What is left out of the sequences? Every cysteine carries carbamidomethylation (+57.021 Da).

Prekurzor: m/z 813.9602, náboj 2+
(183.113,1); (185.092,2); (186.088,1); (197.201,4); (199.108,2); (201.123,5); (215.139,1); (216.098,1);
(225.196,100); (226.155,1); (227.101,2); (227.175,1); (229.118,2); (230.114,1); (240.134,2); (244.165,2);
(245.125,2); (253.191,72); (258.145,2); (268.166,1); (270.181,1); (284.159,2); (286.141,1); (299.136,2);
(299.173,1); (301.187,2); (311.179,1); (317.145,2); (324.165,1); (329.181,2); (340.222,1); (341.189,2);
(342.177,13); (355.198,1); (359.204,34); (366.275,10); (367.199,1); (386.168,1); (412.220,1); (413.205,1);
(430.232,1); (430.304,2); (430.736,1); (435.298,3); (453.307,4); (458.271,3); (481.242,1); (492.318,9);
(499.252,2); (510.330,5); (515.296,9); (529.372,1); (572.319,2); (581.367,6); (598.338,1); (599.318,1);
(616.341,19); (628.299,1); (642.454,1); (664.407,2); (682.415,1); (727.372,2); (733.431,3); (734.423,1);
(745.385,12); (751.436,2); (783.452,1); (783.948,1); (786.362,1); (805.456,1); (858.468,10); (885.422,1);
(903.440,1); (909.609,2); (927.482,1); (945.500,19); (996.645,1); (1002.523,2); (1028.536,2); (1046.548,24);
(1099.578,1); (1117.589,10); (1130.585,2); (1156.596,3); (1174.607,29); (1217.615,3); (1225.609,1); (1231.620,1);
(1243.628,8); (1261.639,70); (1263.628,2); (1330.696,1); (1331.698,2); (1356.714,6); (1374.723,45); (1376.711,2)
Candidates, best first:
1. [Delta:H(2)C(2)]-LLISGATSLETGVPSR - 80%
2. something else - 20%
Marked peaks: y3 (359.204); y4 (458.271); y5 (515.296); y6 (616.341); y7 (745.385); y8 (858.468); y9 (945.500); y10 (1046.548); y11 (1117.589); y12 (1174.607); y13 (1261.639); y14 (1374.723); b2 (253.191); b3 (366.275); b4 (453.307); b5 (510.330); b6 (581.367); b7 (682.415); y2-NH3 (245.125); y3-H2O (341.189); y3-NH3 (342.177); y6-NH3 (599.318); y7-H2O (727.372); y9-H2O (927.482); y10-H2O (1028.536); y11-H2O (1099.578); y12-H2O (1156.596); y13-H2O (1243.628); y14-H2O (1356.714); b4-H2O (435.298); b5-H2O (492.318); b7-H2O (664.407); b8-H2O (751.436); a2 (225.196); int. IS-H2O (183.113); int. PS (185.092); int. IS (201.123); int. SGA (216.098); int. LI (227.175); int. GAT (230.114); int. ISG-H2O (240.134); int. ISG (258.145); int. VPS (284.159); int. SGAT (317.145); int. ISGA (329.181); int. TGVP (355.198)

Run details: Enzyme used for proteolysis: trypsin. Instrument = Q Exactive; fragmentation = HCD.